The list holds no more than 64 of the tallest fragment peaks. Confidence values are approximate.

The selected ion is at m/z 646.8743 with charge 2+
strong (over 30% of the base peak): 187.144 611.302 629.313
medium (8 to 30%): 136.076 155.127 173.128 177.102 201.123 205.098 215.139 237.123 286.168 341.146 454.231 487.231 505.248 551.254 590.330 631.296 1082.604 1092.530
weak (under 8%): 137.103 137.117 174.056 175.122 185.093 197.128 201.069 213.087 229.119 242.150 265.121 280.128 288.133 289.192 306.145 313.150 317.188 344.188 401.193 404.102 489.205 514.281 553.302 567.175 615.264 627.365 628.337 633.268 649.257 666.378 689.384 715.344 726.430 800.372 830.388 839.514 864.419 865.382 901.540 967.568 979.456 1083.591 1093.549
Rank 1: IPDQLVILDMK[+8.0142] [high]
Formula: C52[13C]6H101N11[15N]2O17S | Share of listed intensity explained: 16% | Cleavages seen: 10 of 10 | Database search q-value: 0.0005 | Measured neutral mass: 1291.734 Da | Order taken from the database: none
What each peak is: 137.12 -> y1-H2O, 155.13 -> y1, 286.17 -> y2, 401.19 -> y3, 454.23 -> b4, 514.28 -> y4, 590.33 -> y10^2+, 627.37 -> y5, 666.38 -> b6, 726.43 -> y6, 839.51 -> y7, 967.57 -> y8, 1082.60 -> y9

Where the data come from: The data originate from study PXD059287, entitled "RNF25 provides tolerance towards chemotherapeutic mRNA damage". The biological material was derived from Homo sapiens. The enzyme used for digestion was trypsin. Peptides were fragmented with HCD and the spectra were recorded on Q Exactive Plus.